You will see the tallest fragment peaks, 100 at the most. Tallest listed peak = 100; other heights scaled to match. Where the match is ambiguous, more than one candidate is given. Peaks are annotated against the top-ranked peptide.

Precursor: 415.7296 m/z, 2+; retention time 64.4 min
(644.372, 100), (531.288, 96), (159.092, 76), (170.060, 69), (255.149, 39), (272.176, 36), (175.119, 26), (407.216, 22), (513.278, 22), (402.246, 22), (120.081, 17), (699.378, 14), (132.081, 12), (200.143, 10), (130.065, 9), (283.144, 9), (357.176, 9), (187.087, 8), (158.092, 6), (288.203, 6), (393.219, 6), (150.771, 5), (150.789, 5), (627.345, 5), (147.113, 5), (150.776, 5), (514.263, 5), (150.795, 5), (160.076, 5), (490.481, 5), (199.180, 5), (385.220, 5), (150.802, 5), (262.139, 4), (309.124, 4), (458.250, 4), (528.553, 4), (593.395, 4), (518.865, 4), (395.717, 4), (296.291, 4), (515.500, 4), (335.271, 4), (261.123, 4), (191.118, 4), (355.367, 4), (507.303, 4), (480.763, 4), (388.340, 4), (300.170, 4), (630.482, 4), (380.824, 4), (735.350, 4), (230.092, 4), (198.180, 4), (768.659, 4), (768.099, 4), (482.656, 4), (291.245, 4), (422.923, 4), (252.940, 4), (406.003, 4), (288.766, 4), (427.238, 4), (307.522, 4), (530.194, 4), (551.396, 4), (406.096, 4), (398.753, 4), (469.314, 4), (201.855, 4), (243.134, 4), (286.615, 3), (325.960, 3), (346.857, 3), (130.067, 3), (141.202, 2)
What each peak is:
y1 175.119
y2 288.203
y5 531.288
y6 644.372
b2 300.170
y1-NH3 158.092
y5-H2O 513.278
y5-NH3 514.263
y6-NH3 627.345
a2 272.176
prec-NH3 2+ 407.216
LADG internal 357.176
imm(W) 159.092
ID: WLADGLR
P(correct): 85%
Chemical formula: C38H59N11O10; Theoretical neutral mass: 829.4446 Da; Precursor mass error: +0.0 ppm; Matched intensity: 49%; Cleavages seen: 4 of 6; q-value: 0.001; Protein's organism: Chlamydomonas reinhardtii; Precursor neutral mass: 829.445 Da

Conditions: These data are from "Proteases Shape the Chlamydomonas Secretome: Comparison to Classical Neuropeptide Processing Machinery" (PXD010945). Origin (species): Chlamydomonas reinhardtii. The sample: material: soluble secretome of mating gametes; extract: SDS-PAGE gel slice, tryptic digest. Protease: trypsin. The data come from Orbitrap Fusion.